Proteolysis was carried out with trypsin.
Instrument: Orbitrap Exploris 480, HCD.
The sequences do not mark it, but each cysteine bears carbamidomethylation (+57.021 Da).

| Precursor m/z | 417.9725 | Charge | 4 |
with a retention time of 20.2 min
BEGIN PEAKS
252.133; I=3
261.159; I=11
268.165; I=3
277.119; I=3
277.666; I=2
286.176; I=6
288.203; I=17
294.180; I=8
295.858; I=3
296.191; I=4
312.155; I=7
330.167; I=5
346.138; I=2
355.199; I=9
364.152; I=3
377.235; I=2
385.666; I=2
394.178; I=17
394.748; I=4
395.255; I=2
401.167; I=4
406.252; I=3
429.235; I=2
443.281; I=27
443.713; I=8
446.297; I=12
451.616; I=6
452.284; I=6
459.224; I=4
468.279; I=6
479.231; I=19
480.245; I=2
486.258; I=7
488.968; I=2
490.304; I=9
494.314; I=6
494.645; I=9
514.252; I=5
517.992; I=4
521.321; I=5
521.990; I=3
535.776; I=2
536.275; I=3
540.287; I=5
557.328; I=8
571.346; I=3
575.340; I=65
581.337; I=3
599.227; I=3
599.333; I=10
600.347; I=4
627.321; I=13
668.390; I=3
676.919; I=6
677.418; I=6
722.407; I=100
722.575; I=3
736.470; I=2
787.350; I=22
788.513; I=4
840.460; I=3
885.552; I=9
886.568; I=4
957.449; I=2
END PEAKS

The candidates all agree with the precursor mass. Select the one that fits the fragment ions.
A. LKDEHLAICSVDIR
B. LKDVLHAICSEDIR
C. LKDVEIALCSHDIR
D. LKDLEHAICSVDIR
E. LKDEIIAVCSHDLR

E, i.e. LKDEIIAVCSHDLR.

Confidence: near certain
Peak identities: 288.203 (y(2)), 385.666 (y(6)-NH3++), 394.178 (y(6)++), 443.713 (y(7)++), 479.231 (y(8)++), 486.258 (b(4)), 535.776 (y(9)++), 536.275 (y(9)++ isotope), 540.287 (y(4)), 571.346 (a(5)), 581.337 (b(5)-H2O), 599.333 (b(5)), 627.321 (y(5)), 787.350 (y(6)), 957.449 (y(8))